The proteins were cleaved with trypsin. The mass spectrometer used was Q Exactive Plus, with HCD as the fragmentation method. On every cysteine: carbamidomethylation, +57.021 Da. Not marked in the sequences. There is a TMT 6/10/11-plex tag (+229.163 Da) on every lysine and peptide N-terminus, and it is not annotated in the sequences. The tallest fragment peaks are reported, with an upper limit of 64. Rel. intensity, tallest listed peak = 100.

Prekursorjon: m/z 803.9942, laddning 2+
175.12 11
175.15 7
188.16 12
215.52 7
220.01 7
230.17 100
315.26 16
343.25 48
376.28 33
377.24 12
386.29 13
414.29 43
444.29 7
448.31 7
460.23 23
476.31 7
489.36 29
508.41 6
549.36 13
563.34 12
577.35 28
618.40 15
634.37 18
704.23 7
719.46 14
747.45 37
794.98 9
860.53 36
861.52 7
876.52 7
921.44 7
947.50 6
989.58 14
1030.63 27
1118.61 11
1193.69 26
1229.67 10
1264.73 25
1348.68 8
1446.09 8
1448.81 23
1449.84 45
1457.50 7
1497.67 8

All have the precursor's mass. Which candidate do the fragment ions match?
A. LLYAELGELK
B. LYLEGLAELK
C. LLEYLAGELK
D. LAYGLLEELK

Choose D, LAYGLLEELK.

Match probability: 99%
Assigned peaks:
tag ion: 230.17
a1: 315.26
b1: 343.25
y1: 376.28
a2: 386.29
b2: 414.29
y2: 489.36
a3: 549.36
b3: 577.35
y3: 618.40
b4: 634.37
y4: 747.45
precursor-18^2+: 794.98
b6: 860.53
b7: 989.58
y7: 1030.63
b8: 1118.61
y8: 1193.69
y9: 1264.73